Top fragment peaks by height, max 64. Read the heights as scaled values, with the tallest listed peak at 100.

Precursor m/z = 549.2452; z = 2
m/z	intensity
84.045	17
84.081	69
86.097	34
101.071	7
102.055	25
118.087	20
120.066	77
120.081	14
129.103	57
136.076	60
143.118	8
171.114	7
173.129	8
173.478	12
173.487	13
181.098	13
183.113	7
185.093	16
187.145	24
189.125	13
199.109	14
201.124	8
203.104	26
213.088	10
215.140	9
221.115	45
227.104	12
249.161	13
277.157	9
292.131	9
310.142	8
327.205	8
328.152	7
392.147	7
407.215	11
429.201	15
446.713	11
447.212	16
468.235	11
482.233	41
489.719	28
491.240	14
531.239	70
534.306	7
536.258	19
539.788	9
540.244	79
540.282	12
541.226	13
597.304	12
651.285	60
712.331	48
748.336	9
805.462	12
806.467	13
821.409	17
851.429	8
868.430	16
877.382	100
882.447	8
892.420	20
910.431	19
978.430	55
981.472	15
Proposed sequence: KMFEDPETT, 99%
Modifications: none; Formula: C47H72N10O18S; Theoretical neutral mass: 1096.4747 Da; Precursor error: +1.1 ppm; Explained intensity: 47%; Backbone bonds with an ion: 6 of 8; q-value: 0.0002; Protein's organism: Homo sapiens; Stretches of unproven order: K1-F3
Ions assigned: 120.066 is y1; 221.115 is y2; 447.212 is y4; 407.215 is b3; 536.258 is b4; 651.285 is b5; 748.336 is b6; 877.382 is b7; 978.430 is b8; 489.719 is b8²⁺; 102.055 is y1-H2O; 203.104 is y2-H2O; 429.201 is y4-H2O; 540.244 is precursor-H2O²⁺; 310.142 is internal PET-H2O; 328.152 is internal PET; 392.147 is internal FED; 84.045 is imm. E-H2O; 84.081 is imm. K-NH3; 120.081 is imm. F
Likely interfering peptide: RLPDDDPTAV, charge 2, m/z 549.78; its peaks: 118.087 is y1; 189.125 is y2; 597.304 is b5; 712.331 is b6; 910.431 is b8; 981.472 is b9

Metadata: Species sampled: Homo sapiens. Sample details: run type: fraction series; strain: SK-N-MC expressing HLA-A*02:01; material: cells; health: Ewing sarcoma; treatment: interferon gamma; dose: 100 IU/mL; time: 24 h; extract: HLA class I peptides (bb7.2 immunoprecipitation); fraction: 3. Protease: none. Data were collected with HCD fragmentation on Orbitrap Fusion.